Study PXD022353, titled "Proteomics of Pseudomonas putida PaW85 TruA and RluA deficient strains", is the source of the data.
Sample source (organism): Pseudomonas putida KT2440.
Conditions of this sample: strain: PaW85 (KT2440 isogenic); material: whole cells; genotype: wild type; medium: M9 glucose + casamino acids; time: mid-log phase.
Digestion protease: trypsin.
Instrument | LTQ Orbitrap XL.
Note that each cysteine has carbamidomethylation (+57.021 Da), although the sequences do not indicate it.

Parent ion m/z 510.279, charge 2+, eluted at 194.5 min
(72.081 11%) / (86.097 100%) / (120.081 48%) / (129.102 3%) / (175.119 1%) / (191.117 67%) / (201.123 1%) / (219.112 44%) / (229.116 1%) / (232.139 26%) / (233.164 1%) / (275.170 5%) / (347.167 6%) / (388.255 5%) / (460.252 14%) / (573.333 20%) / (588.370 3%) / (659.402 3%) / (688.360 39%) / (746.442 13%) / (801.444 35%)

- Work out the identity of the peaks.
  175.119 y1, 232.139 y2, 347.167 y3, 460.252 y4, 573.333 y5, 688.360 y6, 801.444 y7, 219.112 b2, 191.117 a2, 201.123 internal LD-CO, 229.116 internal LD, 86.097 imm L/I, 120.081 imm F

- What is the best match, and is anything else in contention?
  AFLDLLDGR - almost certain